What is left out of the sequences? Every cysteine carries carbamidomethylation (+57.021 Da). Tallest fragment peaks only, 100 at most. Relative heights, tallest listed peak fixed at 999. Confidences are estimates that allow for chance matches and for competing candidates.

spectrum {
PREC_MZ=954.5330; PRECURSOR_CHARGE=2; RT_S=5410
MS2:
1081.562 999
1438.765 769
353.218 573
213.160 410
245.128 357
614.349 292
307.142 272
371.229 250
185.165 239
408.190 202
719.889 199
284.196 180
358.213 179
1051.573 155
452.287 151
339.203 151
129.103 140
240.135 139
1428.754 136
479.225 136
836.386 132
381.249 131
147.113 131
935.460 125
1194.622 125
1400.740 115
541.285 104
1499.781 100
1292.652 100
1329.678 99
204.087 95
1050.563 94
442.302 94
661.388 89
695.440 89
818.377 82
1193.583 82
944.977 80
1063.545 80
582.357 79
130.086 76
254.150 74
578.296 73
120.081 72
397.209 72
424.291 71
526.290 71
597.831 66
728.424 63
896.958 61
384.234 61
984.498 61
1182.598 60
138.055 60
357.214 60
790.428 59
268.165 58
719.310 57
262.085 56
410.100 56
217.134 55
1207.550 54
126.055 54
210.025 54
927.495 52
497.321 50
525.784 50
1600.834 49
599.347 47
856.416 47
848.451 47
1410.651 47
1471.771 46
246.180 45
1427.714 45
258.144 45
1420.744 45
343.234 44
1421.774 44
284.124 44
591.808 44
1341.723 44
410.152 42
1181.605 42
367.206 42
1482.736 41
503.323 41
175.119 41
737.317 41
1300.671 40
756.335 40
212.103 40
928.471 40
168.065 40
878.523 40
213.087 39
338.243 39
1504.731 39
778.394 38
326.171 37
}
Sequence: VIASVPFIPGHESAGTVVK
Probability: 0.99
Competing matches: none close
Modified residues: none
Calculated mass: 1907.0516 Da
Error: -0.1 ppm
Matched intensity: 53%
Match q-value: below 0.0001
Precursor neutral mass: 1907.051 Da
Order not fixed by the main ion series: V1-I2, S13-A14, G15-V17
Fragment ions:
m/z 120.08: Imm-F
m/z 129.10: y1-H2O
m/z 130.09: y1-NH3
m/z 147.11: y1
m/z 185.17: a2
m/z 213.16: b2
m/z 217.13: internal PF-CO
m/z 240.14: internal ASV-H2O
m/z 245.13: internal PF
m/z 246.18: y2
m/z 258.14: internal ASV
m/z 268.17: internal IPG
m/z 284.20: b3
m/z 343.23: a4
m/z 353.22: b4-H2O
m/z 357.21: internal GTVV
m/z 358.21: internal PFI
m/z 371.23: b4
m/z 452.29: b5-H2O
m/z 503.32: y5
m/z 541.29: y11++
m/z 597.83: y12++
m/z 661.39: y7
m/z 719.89: y14++
m/z 790.43: y8
m/z 848.45: y17++
m/z 927.50: y9
m/z 984.50: y10
m/z 1063.55: y11-H2O
m/z 1081.56: y11
m/z 1341.72: y13
m/z 1420.74: y14-H2O
m/z 1438.77: y14
Probable second peptide in the scan: LNRLPAGGVGDMFVATCK, 2+, precursor 953.49. Ions: y2 307.14, b3 384.23, y3 408.19, y4 479.23, b4 497.32, y5 578.30, b9 878.52, b11 1050.56, b12 1181.61

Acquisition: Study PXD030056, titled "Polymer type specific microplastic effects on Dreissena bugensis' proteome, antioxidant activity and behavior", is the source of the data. Derived from Dreissena rostriformis bugensis. Recorded for this sample: material: digestive gland. Digestion enzyme: trypsin. Which instrument? Q Exactive HF-X.